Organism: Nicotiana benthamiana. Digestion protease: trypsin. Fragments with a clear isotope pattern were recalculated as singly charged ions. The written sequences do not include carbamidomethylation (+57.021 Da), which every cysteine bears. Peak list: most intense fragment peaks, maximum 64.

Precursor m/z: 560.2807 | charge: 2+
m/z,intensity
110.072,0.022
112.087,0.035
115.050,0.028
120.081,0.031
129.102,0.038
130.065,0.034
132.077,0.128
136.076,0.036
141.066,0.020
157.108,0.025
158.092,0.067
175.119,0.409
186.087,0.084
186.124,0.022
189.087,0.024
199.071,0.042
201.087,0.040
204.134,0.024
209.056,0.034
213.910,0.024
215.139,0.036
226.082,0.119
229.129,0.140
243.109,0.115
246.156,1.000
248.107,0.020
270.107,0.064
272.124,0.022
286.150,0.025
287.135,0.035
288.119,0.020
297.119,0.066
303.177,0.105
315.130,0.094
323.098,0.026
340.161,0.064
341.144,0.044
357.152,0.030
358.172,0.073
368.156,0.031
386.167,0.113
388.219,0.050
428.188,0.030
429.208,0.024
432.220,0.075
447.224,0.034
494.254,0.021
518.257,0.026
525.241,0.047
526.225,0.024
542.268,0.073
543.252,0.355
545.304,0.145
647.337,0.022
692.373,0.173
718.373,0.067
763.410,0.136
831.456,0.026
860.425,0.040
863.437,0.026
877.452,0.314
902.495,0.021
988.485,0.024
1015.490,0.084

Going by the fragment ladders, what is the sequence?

Precursor neutral mass is 1118.547 Da (m/z 560.2807, charge state 2+).

The y ions, taken from the C-terminus, build up from water plus a proton (19.018):
y1 175.119: +156.101 = R
y2 303.177: +128.058 = Q
y3 432.220: +129.043 = E
y4 545.304: +113.084 = L/I
y5 692.373: +147.069 = F
y6 763.410: +71.037 = A
y7 877.452: +114.042 = N
Spacing between the final y ion and MH+: 242.10 = a gap that fits N + Q (order open)

Reading from the N-terminal end, the b series starts at a proton (1.007):
b2 243.109: +242.102 = a gap that fits N + Q (order open)
b3 357.152: +114.043 = N
b4 428.188: +71.036 = A

Together the steps give (242.102 Da)NAFLEQR, with each open stretch written as its mass. I and L are not distinguished.

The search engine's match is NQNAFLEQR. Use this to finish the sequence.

242.102: NQ, 242.102 by calculation
Calculated mass 1118.547 Da; observed 1118.547 Da.

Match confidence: very high
Peak annotations:
- immonium R-NH3, 112.087
- immonium F, 120.081
- y(1)-H2O, 157.108
- y(1)-NH3, 158.092
- y(1), 175.119
- b(2)-NH3, 226.082
- b(2), 243.109
- y(2)-NH3, 286.150
- y(2), 303.177
- b(3), 357.152
- b(4), 428.188
- y(3), 432.220
- y(8)-H2O^2+, 494.254
- int FLEQ, 518.257
- y(4), 545.304
- y(5), 692.373
- y(6), 763.410
- y(7)-NH3, 860.425
- y(7), 877.452
- y(8)-NH3, 988.485